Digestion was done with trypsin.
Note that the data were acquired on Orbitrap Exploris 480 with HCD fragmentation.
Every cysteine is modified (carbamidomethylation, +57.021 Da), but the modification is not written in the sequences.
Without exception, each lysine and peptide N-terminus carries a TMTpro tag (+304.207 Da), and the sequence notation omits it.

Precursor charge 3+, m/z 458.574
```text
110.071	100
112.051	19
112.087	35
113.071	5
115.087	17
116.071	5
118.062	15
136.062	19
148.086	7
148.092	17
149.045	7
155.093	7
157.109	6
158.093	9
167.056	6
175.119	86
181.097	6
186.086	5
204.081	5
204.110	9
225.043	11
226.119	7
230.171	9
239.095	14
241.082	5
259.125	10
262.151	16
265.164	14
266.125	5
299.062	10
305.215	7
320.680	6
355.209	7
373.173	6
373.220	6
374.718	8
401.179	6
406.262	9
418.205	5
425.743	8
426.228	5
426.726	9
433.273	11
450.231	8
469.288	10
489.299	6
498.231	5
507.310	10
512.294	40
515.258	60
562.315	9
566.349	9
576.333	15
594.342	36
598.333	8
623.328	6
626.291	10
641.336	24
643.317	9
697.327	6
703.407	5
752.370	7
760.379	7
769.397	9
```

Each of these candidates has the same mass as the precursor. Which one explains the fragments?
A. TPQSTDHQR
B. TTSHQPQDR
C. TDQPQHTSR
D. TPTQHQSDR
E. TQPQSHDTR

TTSHQPQDR, candidate B. Matching b and y ions: 2 for A, 7 for B, 3 for C, 2 for D and 2 for E.

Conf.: 0.99
Peak annotations: 110.071: immonium H, 112.087: immonium R-NH3, 157.109: y1-H2O, 158.093: y1-NH3, 175.119: y1, 226.119: internal QP, 266.125: internal HQ, 305.215: tag ion, 401.179: y3-NH3, 406.262: b1, 418.205: y3, 489.299: b2-H2O, 498.231: y4-NH3, 507.310: b2, 515.258: y4, 566.349: a3, 576.333: b3-H2O, 594.342: b3, 626.291: y5-NH3, 643.317: y5